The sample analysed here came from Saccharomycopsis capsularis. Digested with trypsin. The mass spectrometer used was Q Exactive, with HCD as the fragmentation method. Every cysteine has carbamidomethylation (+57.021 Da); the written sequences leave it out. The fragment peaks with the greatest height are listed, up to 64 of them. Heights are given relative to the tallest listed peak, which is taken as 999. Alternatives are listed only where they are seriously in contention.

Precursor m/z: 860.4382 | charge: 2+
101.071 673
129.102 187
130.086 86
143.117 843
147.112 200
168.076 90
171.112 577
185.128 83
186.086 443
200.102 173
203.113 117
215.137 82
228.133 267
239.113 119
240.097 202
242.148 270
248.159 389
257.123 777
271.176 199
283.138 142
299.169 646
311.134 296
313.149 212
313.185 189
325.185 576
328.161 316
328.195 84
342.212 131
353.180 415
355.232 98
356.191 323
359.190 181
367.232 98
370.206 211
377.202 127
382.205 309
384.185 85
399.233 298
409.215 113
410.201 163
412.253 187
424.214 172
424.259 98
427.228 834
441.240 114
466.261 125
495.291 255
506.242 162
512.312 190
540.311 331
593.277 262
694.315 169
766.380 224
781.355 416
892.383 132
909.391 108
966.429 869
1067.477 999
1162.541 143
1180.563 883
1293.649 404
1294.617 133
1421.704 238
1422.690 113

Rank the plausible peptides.
AVQGAILTGQSTSEETK
Probability: 99%
Not ruled out: nothing close

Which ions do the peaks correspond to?
ion	m/z
immonium Q	101.071
y1-H2O	129.102
y1-NH3	130.086
a2	143.117
y1	147.112
b2	171.112
int AI	185.128
int QG	186.086
int LT	215.137
int VQ	228.133
int GAI	242.148
y2	248.159
int QGA	257.123
a3	271.176
b3	299.169
a4	328.195
int GAIL	355.232
b4	356.191
y3-H2O	359.190
int QGAI	370.206
y3	377.202
a5	399.233
b5-H2O	409.215
b5-NH3	410.201
b5	427.228
y4	506.242
b6	540.311
y5	593.277
y6	694.315
y15-H2O 2+	766.380
y7	781.355
y8-NH3	892.383
y9	966.429
y10	1067.477
y11-H2O	1162.541
y11	1180.563
y12	1293.649
y14	1421.704

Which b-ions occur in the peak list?
b2, b3, b4, b5 and b6.

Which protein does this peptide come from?
non-chaperonin molecular chaperone ATPase (DASC09_016830, A0AAV5QHV0, Saccharomycopsis crataegensis), residues 374 to 390.

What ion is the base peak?
m/z 1067.477 is assigned as y10, that is, the last 10 residues (TGQSTSEETK), charge 1+.

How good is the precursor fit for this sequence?
We calculate m/z 860.4416, so the error is -4.0 ppm.